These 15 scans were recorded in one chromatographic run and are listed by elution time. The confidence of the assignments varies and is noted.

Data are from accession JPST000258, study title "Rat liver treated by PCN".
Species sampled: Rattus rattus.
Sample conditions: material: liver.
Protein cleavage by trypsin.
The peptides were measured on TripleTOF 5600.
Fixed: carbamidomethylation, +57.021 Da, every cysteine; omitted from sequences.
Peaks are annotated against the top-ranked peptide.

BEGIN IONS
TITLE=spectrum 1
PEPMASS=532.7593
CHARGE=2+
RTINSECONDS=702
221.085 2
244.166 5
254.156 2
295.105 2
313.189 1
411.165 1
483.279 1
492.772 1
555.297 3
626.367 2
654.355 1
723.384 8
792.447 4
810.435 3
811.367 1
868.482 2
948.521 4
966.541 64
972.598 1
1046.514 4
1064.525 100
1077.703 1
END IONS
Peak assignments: y2+ (244.166) | y3+ (411.165) | y7+ (811.367) | b2+ (254.156) | b5+ (555.297) | b6+ (654.355) | y3-H3PO4+ (313.189) | y8-H3PO4+ (810.435) | b7-H3PO4+ (723.384) | a6+ (626.367)
Top hit: RPTEAVS(+79.97)PK (good, 90%)
Mass error: -2.1 ppm
Source protein: Serine and arginine rich splicing factor 11 (Srsf11, A0ABK0LAC0)

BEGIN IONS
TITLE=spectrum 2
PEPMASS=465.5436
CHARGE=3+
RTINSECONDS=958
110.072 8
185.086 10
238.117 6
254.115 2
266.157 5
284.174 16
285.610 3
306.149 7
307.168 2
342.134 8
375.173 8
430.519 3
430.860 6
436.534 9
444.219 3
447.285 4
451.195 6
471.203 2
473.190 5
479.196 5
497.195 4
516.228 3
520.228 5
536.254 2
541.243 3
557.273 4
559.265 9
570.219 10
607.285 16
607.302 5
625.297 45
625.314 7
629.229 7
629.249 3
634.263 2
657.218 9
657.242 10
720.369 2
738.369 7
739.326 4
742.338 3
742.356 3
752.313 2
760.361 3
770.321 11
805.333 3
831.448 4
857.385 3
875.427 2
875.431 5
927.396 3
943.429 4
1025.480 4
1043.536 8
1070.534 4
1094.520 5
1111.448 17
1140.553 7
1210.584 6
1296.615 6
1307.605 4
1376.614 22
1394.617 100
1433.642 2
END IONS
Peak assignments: y2+ (284.174) | y5+ (625.297) | y6+ (738.369) | y7+ (875.431) | y9+ (1043.536) | b6+ (657.242) | b7+ (770.321) | b10+ (1111.448) | y5-H2O+ (607.285) | y6-H2O+ (720.369) | y10-NH3++ (557.273) | y11-NH3+ (1210.584) | b3-H3PO4+ (254.115) | b6-H3PO4+ (559.265) | b7-H2O+ (752.313) | a6+ (629.249) | p+ (1394.617) | Imm-H (110.072)
Top hit: S(+79.97)PSPAHLPEDHK (fair, 70%) / SPS(+79.97)PAHLPEDHK (speculative, 20%)
Source protein: La ribonucleoprotein 4B (Larp4b, A0A8I6AUI4)

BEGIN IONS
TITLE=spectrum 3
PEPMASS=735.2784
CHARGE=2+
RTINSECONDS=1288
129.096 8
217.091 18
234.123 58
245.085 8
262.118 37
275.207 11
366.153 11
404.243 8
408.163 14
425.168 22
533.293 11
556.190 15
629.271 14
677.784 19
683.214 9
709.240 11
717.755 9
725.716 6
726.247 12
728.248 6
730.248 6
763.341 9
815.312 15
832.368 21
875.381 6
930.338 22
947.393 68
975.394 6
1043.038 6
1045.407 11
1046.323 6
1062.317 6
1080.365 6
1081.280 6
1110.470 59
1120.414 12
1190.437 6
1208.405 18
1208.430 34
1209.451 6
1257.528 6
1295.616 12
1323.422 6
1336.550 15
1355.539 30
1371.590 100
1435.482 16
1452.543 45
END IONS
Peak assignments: y2+ (275.207) | y3+ (404.243) | y4+ (533.293) | y6+ (763.341) | y7+ (930.338) | y9+ (1208.430) | b2+ (262.118) | b10+ (1323.422) | y7-H3PO4+ (832.368) | y8-H3PO4+ (947.393) | y9-H3PO4+ (1110.470) | y9-H2O+ (1190.437) | y10-H3PO4+ (1257.528) | y10-H3PO4++ (629.271) | a2+ (234.123)
Top hit: NFYDS(+79.97)DDEEKK (firm, 99%)
Mass error: +1.8 ppm
Source protein: AP-3 complex subunit beta (Ap3b1, A0ABK0LIE5)

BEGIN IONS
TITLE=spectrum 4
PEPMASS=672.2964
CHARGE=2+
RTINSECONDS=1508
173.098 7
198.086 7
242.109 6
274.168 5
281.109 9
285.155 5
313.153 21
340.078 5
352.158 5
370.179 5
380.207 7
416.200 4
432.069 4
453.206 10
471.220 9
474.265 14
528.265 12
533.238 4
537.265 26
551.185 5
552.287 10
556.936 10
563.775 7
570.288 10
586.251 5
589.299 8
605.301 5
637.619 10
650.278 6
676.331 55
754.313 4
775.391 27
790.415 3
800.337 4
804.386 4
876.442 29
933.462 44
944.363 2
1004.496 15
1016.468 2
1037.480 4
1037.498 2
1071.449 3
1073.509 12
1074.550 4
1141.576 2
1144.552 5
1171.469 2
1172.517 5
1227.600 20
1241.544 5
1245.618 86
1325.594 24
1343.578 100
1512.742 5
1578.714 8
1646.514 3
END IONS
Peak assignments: y4+ (474.265) | y5+ (589.299) | y6+ (676.331) | y7+ (775.391) | y8+ (876.442) | y9+ (933.462) | y10+ (1004.496) | y11++ (586.251) | y11-H3PO4+ (1073.509) | y11-H3PO4++ (537.265) | y12-H3PO4+ (1144.552) | b3-H3PO4+ (242.109) | b4-H3PO4+ (313.153) | b6-H3PO4+ (471.220) | b6-H2O+ (551.185) | b7-H3PO4+ (570.288) | p+ (1343.578)
Top hit: TAS(+79.97)AGTVSDAEVR (firm, 99%)
Mass error: +1.2 ppm
Source protein: Ras association (RalGDS/AF-6) and pleckstrin homology domains 1 (Raph1, A0A8I6A272)

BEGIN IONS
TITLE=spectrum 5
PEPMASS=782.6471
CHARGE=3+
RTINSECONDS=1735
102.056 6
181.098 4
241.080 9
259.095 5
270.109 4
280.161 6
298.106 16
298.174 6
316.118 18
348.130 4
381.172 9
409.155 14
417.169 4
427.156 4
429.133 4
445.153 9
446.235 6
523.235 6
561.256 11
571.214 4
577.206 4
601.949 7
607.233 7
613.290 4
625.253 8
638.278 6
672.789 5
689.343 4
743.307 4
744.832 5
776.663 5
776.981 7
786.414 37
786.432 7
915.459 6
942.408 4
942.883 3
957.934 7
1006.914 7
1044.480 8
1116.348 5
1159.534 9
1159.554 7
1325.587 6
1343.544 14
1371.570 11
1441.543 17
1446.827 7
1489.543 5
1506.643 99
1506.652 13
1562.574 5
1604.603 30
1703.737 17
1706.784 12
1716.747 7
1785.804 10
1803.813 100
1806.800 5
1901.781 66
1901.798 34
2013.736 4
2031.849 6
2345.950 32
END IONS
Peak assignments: y4+ (446.235) | y5+ (561.256) | y7+ (786.414) | y8+ (915.459) | y9+ (1044.480) | y10+ (1159.534) | y12+ (1441.543) | y13+ (1604.603) | y16+ (1901.781) | b3+ (316.118) | b4+ (445.153) | y12-H3PO4+ (1343.544) | y13-H3PO4+ (1506.643) | y15-H3PO4+ (1706.784) | y16-H3PO4+ (1803.813) | y16-NH3++ (942.883) | y17-H2O++ (1006.914) | b3-H2O+ (298.106) | b6-H2O+ (625.253) | a1+ (102.056) | p-NH3+++ (776.981) | internal EE-H2O (241.080) | internal EE (259.095) | internal PTV (298.174)
Top hit: EGEEPTVYS(+79.97)DDEEPKDEAAR (good, 90%) / EGEEPTVY(+79.97)SDDEEPKDEAAR (speculative, 5%)
Mass error: -1.1 ppm
Source protein: Membrane-associated progesterone receptor component 1 (Pgrmc1, P70580)

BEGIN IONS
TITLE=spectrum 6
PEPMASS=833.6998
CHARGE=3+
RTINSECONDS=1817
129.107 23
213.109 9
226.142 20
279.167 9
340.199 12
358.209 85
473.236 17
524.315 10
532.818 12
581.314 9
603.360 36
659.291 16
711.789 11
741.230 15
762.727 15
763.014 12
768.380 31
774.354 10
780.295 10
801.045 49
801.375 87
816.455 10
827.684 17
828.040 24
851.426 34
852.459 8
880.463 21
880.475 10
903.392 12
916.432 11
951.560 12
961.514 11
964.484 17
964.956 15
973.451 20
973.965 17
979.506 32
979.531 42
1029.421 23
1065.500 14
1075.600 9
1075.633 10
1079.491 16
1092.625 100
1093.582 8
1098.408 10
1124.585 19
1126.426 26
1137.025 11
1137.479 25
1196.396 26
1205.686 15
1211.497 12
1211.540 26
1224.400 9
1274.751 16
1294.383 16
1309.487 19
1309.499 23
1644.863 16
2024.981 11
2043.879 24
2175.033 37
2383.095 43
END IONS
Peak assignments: y3+ (358.209) | y4+ (473.236) | y6+ (659.291) | y11+ (1294.383) | y20++ (1137.479) | b8+ (880.463) | b9+ (979.531) | b10+ (1092.625) | b11+ (1205.686) | b11++ (603.360) | y3-H2O+ (340.199) | y10-H3PO4+ (1029.421) | y11-H3PO4+ (1196.396) | y12-H3PO4+ (1309.499) | y13-H3PO4++ (711.789) | y21-H3PO4++ (1137.025) | b9-H2O+ (961.514) | b10-NH3+ (1075.600) | b18-H3PO4++ (964.956) | b19-H3PO4+ (2043.879) | p-H3PO4+++ (801.045) | p-H2O+++ (827.684) | p-H3PO4+++ iso1 (801.375)
Top hit: KPARPNSEVLLS(+79.97)GS(+79.97)EDADDPNK (good, 90%)
Mass error: +1.9 ppm

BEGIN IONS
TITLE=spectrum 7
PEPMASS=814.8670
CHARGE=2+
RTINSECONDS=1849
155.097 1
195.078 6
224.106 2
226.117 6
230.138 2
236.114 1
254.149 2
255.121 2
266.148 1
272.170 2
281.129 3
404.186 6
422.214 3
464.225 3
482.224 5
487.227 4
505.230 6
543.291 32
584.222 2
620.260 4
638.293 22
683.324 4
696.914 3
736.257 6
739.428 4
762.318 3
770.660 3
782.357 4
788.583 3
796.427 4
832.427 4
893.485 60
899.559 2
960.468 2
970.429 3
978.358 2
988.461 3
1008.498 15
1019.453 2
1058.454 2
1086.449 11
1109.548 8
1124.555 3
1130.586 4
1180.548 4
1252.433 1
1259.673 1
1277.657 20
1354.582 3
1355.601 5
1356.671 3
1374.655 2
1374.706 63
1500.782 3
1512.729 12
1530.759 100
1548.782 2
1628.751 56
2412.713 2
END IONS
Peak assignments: y2+ (272.170) | y5+ (543.291) | y8+ (796.427) | y9+ (893.485) | y10+ (1008.498) | y11+ (1109.548) | y13+ (1277.657) | y14+ (1374.706) | b7+ (736.257) | b11+ (1086.449) | y14-H2O+ (1356.671) | b11-H3PO4+ (988.461) | a11+ (1058.454) | internal GPV (254.149) | internal PPA (266.148) | internal PPATD (482.224)
Top hit: S(+79.97)SPPATDPGPVPSSPR (fair, 65%) / SS(+79.97)PPATDPGPVPSSPR (speculative, 30%)
Source protein: UBX domain-containing protein 1 (Ubxn1, Q499N6)

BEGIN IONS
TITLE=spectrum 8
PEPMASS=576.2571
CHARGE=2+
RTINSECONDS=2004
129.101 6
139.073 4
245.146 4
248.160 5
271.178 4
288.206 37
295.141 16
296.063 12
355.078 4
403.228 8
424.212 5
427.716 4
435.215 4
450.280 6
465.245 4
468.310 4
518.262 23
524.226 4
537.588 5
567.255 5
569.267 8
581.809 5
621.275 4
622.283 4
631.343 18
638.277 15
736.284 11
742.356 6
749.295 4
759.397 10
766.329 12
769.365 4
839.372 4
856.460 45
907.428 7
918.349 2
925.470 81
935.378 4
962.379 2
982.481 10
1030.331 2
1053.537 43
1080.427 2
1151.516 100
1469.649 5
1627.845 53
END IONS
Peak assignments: y2+ (288.206) | y3+ (403.228) | y4+ (518.262) | y5+ (631.343) | y6+ (759.397) | y7+ (856.460) | b3+ (296.063) | b7+ (749.295) | y2-NH3+ (271.178) | y8-H3PO4+ (925.470) | y9-H3PO4+ (982.481) | b4-H3PO4+ (295.141) | b8-H3PO4+ (766.329) | p-H2O++ (567.255) | p+ (1151.516)
Top hit: AGS(+79.97)PQLDDIR (firm, 99%)
Mass error: -2.0 ppm
Source protein: Translation initiation factor eIF2B subunit epsilon (Eif2b5, Q64350)

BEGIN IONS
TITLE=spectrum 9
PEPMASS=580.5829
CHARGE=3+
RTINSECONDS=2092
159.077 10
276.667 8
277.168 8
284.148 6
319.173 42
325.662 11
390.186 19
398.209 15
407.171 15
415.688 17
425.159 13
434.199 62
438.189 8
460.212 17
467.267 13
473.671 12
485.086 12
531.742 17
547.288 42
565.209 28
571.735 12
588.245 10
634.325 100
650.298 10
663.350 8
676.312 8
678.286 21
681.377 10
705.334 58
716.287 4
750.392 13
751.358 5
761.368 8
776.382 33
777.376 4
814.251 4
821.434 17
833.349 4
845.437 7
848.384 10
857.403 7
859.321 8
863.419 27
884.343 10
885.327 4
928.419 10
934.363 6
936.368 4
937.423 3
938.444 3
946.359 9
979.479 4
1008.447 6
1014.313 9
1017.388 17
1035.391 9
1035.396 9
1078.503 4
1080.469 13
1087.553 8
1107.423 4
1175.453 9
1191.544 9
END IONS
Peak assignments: y3+ (319.173) | y4+ (434.199) | y5+ (547.288) | y6+ (634.325) | y8+ (776.382) | y9+ (863.419) | b3+ (425.159) | b9+ (1035.391) | b4-H3PO4+ (398.209) | b5-H3PO4+ (565.209) | b6-H3PO4+ (678.286) | b7-H2O+ (859.321) | b8-H2O+ (946.359) | b8-H2O++ (473.671) | b9-H3PO4+ (937.423) | b9-H2O+ (1017.388) | b10-H3PO4+ (1008.447) | b11-H2O+ (1175.453) | internal SA (159.077)
Top hit: S(+79.97)RTAS(+79.97)LTSAASIDGSR (tentative, 55%) / SRT(+79.97)AS(+79.97)LTSAASIDGSR (speculative, 35%) / S(+79.97)RT(+79.97)ASLTSAASIDGSR (speculative, 5%)
Source protein: Protein NDRG2 (Ndrg2, Q8VBU2)

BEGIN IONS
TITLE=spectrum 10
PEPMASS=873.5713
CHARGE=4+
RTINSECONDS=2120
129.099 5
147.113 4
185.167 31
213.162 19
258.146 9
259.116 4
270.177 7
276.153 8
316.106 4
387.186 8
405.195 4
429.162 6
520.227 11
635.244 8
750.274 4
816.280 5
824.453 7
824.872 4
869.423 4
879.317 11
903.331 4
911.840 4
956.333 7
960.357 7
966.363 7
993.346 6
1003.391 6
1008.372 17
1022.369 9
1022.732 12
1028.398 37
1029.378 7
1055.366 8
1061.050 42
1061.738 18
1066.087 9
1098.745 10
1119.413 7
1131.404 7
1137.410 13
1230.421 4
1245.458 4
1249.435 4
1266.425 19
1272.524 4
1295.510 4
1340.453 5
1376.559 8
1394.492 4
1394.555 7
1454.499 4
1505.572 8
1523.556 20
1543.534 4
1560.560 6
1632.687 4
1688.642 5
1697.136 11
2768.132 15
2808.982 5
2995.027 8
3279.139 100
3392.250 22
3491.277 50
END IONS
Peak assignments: y1+ (147.113) | y2+ (276.153) | y3+ (405.195) | y4+ (520.227) | y5+ (635.244) | y6+ (750.274) | y7+ (879.317) | y8+ (1008.372) | y9+ (1137.410) | y10+ (1266.425) | y11+ (1394.555) | y26+ (3279.139) | y27+ (3392.250) | y27+++ (1131.404) | b2+ (213.162) | b3+ (270.177) | y2-H2O+ (258.146) | y3-H2O+ (387.186) | y9-H2O+ (1119.413) | y10-NH3+ (1249.435) | y11-H2O+ (1376.559) | y12-H2O+ (1505.572) | y15-H3PO4++ (911.840) | y22-H3PO4+ (2808.982) | y24-H3PO4+ (2995.027) | b11-H2O+ (1295.510) | a2+ (185.167) | p+ (3491.277)
Top hit: VLGEEGS(+79.97)EREFEEDS(+79.97)DEKEEEEDDDEEK (firm, 99%)
Mass error: +1.6 ppm
Source protein: 17S U2 SnRNP complex component HTATSF1 (Htatsf1, A6KSQ2)

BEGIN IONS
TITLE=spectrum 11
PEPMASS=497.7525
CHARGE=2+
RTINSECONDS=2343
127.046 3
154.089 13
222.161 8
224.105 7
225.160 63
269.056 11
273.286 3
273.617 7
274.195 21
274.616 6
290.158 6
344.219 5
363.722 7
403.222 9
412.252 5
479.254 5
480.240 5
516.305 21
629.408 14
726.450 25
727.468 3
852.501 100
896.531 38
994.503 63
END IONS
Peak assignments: y3+ (403.222) | y4+ (516.305) | y5+ (629.408) | y6+ (726.450) | y6++ (363.722) | b2+ (269.056)
Top hit: TS(+79.97)PLLLDR (good, 85%) / T(+79.97)SPLLLDR (speculative, 15%)
Mass error: +0.8 ppm

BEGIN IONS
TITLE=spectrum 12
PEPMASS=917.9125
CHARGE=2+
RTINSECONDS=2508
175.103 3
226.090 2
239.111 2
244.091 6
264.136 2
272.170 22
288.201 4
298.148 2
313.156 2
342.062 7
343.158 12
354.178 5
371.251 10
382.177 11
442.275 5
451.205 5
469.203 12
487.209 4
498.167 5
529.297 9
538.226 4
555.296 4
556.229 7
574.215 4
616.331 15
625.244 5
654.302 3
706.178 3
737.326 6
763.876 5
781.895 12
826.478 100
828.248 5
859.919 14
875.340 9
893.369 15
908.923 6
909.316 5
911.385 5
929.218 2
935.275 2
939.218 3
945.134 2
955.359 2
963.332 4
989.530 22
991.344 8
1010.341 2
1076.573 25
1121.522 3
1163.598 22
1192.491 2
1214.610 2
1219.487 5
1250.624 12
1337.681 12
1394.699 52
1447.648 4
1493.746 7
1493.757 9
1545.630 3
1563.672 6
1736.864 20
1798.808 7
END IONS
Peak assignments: y2+ (272.170) | y4+ (442.275) | y6+ (616.331) | y8+ (826.478) | y9+ (989.530) | y10+ (1076.573) | y11+ (1163.598) | y12+ (1250.624) | y13+ (1337.681) | y14+ (1394.699) | y15+ (1493.757) | b5+ (498.167) | b12+ (1219.487) | b16+ (1563.672) | y16-H3PO4++ (781.895) | b3-H3PO4+ (244.091) | b4-H3PO4+ (343.158) | b6-H3PO4+ (487.209) | b10-H3PO4+ (911.385) | b10-H2O+ (991.344) | b12-H3PO4+ (1121.522) | b16-H2O+ (1545.630) | p-H2O++ (908.923)
Top hit: SSS(+79.97)VGSSSSYPISSAVPR (tentative, 40%) / S(+79.97)SSVGSSSSYPISSAVPR (tentative, 40%) / SS(+79.97)SVGSSSSYPISSAVPR (speculative, 15%)
Source protein: Plectin (Plec, P30427)

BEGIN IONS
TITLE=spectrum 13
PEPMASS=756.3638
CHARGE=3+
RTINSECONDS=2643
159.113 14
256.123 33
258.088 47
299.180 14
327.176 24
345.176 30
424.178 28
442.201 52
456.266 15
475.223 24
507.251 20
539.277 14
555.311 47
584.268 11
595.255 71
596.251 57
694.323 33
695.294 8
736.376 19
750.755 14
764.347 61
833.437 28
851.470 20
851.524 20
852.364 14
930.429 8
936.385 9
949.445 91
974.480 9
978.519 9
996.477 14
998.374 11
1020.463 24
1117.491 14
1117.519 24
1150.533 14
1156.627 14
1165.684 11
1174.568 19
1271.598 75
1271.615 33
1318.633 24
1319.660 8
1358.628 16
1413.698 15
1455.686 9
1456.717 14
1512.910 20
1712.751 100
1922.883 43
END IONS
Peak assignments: y5+ (595.255) | y6+ (694.323) | y9+ (949.445) | y9++ (475.223) | y10+ (1020.463) | y11+ (1117.519) | y12+ (1174.568) | y13+ (1271.598) | y14+ (1358.628) | y15+ (1455.686) | y17+ (1712.751) | y19+ (1922.883) | b4+ (345.176) | b6+ (555.311) | b10+ (996.477) | b14+ (1318.633) | y9-H3PO4+ (851.470) | a2+ (159.113) | internal PC (258.088) | internal PSPGPA (507.251) | internal PSAVPS (539.277) | internal PCPSPG (596.251)
Top hit: VSSAPIPCPSPGPAPSAVPSS(+79.97)PK (good, 85%) / VSSAPIPCPSPGPAPSAVPS(+79.97)SPK (speculative, 15%)
Mass error: -0.4 ppm
Source protein: BAG family molecular chaperone regulator 3 (Bag3, A6IA08)

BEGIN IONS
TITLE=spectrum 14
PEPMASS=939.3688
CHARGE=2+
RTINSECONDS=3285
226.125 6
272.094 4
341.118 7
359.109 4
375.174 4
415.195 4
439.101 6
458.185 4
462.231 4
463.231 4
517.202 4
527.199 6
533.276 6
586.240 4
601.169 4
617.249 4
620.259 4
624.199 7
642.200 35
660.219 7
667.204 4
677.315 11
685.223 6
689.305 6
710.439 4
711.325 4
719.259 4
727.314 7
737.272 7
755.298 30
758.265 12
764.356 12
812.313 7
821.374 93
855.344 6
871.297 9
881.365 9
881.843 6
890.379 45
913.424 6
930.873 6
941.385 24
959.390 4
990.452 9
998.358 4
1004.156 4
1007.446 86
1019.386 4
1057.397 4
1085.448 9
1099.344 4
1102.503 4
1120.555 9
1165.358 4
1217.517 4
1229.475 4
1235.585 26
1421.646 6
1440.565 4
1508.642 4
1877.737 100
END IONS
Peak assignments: y4+ (462.231) | y5+ (533.276) | y7+ (677.315) | y8+ (764.356) | y9+ (821.374) | y10+ (1007.446) | y11+ (1120.555) | y12+ (1235.585) | y13+ (1421.646) | y13++ (711.325) | b7+ (871.297) | b6-H3PO4+ (660.219) | b8-H3PO4+ (959.390) | p-H3PO4++ (890.379) | p-NH3++ (930.873) | p+ (1877.737) | internal WDI (415.195)
Top hit: S(+79.97)SDSWDIWGSGSASNNK (tentative, 60%) / SSDS(+79.97)WDIWGSGSASNNK (speculative, 20%) / SS(+79.97)DSWDIWGSGSASNNK (speculative, 20%)
Source protein: ADP-ribosylation factor GTPase-activating protein 1 (Arfgap1, Q62848)

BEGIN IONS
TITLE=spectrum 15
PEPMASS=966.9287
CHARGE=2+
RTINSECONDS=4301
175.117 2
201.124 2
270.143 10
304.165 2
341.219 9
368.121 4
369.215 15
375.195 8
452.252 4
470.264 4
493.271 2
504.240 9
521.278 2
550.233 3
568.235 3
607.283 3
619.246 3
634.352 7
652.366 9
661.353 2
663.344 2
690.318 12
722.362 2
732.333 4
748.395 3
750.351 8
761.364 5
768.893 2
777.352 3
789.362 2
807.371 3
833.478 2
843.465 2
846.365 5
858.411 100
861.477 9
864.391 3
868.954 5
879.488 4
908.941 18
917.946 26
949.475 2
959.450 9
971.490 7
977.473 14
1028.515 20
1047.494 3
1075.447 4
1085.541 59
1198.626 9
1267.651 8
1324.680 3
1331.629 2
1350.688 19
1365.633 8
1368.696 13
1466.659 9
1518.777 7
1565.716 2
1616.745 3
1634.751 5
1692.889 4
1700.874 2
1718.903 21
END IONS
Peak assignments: y1+ (175.117) | y2+ (304.165) | y3+ (375.195) | y4+ (504.240) | y5+ (690.318) | y6+ (761.364) | y7+ (858.411) | y8+ (971.490) | y9+ (1028.515) | y10+ (1085.541) | y11+ (1198.626) | y12+ (1365.633) | y13+ (1466.659) | y14+ (1565.716) | b2+ (201.124) | b3+ (368.121) | b5+ (568.235) | b10+ (1075.447) | y12-H3PO4+ (1267.651) | y13-H3PO4+ (1368.696) | y15-H3PO4+ (1634.751) | b3-H3PO4+ (270.143) | b4-H3PO4+ (369.215) | b5-H3PO4+ (470.264) | b5-H2O+ (550.233) | b7-H3PO4+ (750.351) | b8-H3PO4+ (807.371) | b9-H3PO4+ (864.391) | b10-H3PO4+ (977.473) | b13-H3PO4+ (1331.629) | p-H3PO4++ (917.946) | internal LGGL (341.219)
Top hit: SLS(+79.97)VTS(+79.97)LGGLPAWEAER (good, 95%)
Mass error: -0.1 ppm
Source protein: Glycogen [starch] synthase, liver (Gys2, P17625)